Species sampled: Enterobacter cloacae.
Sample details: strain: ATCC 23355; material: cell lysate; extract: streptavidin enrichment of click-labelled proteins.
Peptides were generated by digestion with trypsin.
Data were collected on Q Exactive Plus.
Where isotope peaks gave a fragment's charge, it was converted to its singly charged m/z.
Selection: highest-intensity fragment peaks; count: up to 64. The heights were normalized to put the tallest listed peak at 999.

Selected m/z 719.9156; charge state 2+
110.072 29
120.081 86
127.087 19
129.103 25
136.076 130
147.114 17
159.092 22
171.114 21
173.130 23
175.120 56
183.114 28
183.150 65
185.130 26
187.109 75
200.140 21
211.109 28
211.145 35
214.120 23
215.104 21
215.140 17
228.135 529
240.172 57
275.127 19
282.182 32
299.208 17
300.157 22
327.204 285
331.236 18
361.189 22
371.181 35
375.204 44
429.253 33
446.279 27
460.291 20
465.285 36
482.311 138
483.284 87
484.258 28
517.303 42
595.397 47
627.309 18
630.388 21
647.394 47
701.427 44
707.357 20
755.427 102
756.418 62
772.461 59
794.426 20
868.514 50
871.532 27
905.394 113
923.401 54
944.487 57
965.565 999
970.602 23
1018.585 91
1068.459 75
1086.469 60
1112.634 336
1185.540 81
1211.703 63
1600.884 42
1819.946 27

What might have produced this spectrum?
LNVFPIC(+57.02)LPPLR [99%]

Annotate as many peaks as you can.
[(175.120, "y1 +R"), (482.311, "y4 +PPL"), (595.397, "y5 +L"), (755.427, "y6 +C(+57.02)"), (868.514, "y7 +I"), (965.565, "y8 +P"), (483.284, "y8 2+"), (1112.634, "y9 +F"), (1211.703, "y10 +V"), (228.135, "b2 +LN"), (327.204, "b3 +V"), (465.285, "y4-NH3"), (211.109, "b2-NH3"), (200.140, "a2"), (299.208, "a3"), (183.150, "int. PI-CO"), (211.145, "int. PI"), (214.120, "int. NV"), (361.189, "int. NVF"), (484.258, "int. PIC(+57.02)L"), (120.081, "imm(F)")]